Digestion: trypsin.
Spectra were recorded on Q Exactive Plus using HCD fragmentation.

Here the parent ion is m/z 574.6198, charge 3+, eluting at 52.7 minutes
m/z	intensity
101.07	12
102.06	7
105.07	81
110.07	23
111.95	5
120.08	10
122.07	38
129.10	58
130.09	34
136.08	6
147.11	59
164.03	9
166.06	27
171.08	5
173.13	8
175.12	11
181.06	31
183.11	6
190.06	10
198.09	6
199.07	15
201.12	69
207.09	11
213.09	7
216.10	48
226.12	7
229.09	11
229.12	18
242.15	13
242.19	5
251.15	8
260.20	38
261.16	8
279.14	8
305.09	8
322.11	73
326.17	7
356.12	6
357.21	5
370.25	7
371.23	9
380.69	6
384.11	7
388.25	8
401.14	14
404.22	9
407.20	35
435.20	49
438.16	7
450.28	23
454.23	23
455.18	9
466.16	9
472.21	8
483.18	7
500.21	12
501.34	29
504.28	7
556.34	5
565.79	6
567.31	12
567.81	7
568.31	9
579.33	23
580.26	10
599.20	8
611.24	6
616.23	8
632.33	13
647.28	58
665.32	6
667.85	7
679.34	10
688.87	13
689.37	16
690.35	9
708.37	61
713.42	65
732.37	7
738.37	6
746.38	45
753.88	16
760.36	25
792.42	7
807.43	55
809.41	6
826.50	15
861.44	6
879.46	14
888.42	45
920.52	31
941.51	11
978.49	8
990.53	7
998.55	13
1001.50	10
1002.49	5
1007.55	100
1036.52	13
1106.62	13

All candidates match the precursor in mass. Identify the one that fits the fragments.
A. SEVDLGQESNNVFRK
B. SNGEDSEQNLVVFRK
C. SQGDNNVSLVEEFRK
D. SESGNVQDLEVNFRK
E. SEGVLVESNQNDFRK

Candidate C: SQGDNNVSLVEEFRK. In terms of matched b and y ions, the counts are 2 for A, 4 for B, 14 for C, 3 for D and 3 for E.

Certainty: 99%
Fragment assignments:
| m/z | ion |
|---|---|
| 101.07 | imm(Q) |
| 102.06 | imm(E) |
| 120.08 | imm(F) |
| 129.10 | y1-H2O |
| 130.09 | y1-NH3 |
| 147.11 | y1 |
| 198.09 | b2-H2O |
| 199.07 | b2-NH3 |
| 216.10 | b2 |
| 401.14 | internal GDNN |
| 404.22 | y6(2+) |
| 450.28 | y3 |
| 504.28 | y8(2+) |
| 579.33 | y4 |
| 599.20 | b6-NH3 |
| 616.23 | b6 |
| 667.85 | y11(2+) |
| 690.35 | y5-H2O |
| 708.37 | y5 |
| 753.88 | y13(2+) |
| 807.43 | y6 |
| 920.52 | y7 |
| 990.53 | y8-NH3 |
| 1007.55 | y8 |
| 1106.62 | y9 |